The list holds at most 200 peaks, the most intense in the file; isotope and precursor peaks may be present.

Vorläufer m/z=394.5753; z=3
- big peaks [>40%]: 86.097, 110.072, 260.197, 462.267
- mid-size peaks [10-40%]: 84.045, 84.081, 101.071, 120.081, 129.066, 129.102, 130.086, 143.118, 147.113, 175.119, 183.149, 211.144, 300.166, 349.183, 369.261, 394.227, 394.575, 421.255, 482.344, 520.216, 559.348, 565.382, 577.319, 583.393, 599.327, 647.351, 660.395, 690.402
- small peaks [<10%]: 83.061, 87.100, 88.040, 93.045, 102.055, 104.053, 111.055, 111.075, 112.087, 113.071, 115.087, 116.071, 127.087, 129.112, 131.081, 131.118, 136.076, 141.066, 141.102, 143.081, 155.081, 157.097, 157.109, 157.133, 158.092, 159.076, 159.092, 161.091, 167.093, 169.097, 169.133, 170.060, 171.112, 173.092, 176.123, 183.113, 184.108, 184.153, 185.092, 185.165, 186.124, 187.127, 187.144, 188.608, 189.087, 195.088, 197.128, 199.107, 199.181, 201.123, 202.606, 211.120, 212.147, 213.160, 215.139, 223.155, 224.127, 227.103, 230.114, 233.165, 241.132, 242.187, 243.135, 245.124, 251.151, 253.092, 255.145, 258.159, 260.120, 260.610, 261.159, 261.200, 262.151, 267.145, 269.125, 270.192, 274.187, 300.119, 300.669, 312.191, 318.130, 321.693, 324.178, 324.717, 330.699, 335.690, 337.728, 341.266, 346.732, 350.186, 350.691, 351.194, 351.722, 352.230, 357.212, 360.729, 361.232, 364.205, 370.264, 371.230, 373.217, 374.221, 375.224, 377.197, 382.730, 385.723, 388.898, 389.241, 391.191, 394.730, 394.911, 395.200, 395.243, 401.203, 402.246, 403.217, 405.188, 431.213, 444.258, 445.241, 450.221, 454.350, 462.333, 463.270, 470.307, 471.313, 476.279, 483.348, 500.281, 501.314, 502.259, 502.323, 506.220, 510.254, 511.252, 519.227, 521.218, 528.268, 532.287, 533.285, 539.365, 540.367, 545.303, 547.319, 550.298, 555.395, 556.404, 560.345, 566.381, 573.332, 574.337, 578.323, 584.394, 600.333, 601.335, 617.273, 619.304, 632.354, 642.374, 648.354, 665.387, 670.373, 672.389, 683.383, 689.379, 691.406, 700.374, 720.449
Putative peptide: RLVLTHLSSR (firm)
Molecular formula: C51H92N18O14; Calculated monoisotopic mass: 1180.7040 Da; Share of listed intensity explained: 39%; Bonds covered: 8 of 9; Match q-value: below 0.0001; From protein: Ribonuclease Z (rnz, Q1DEJ2); Position in protein: 263-272; Species: Myxococcus xanthus; Order not shown by the fragments: R1-L2
Peaks accounted for: 86.097 = imm(L/I); 87.100 = imm(L/I) M+1; 110.072 = imm(H); 111.075 = imm(H) M+1; 112.087 = imm(R-NH3); 127.087 = b2-NH3++; 129.112 = a1+; 157.109 = y1-H2O+; 158.092 = y1-NH3+; 175.119 = y1+; 176.123 = y1+ M+1; 233.165 = b4-NH3++; 245.124 = y2-NH3+; 262.151 = y2+; 270.192 = b2+; 300.166 = y5++; 300.669 = y5++ M+1; 341.266 = a3+; 349.183 = y3+; 350.186 = y3+ M+1; 351.722 = b6-H2O++; 352.230 = b3-NH3+; 360.729 = b6++; 361.232 = b6++ M+1; 369.261 = b3+; 370.264 = b3+ M+1; 388.898 = p-NH3+++; 394.575 = p+++; 394.911 = p+++ M+1; 395.243 = p+++ M+2; 444.258 = y4-H2O+; 445.241 = y4-NH3+; 454.350 = a4+; 462.267 = y4+; 463.270 = y4+ M+1; 482.344 = b4+; 483.348 = b4+ M+1; 555.395 = a5+; 565.382 = b5-H2O+; 566.381 = b5-H2O+ M+1; 583.393 = b5+; 584.394 = b5+ M+1; 599.327 = y5+; 600.333 = y5+ M+1; 700.374 = y6+; 720.449 = b6+

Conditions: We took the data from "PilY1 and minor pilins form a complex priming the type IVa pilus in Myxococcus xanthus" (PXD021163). The sample analysed here came from Myxococcus xanthus DK 1622. Experimental condition: strain: DK1622 derivative. The protease used was trypsin. For these measurements the instrument was Q Exactive.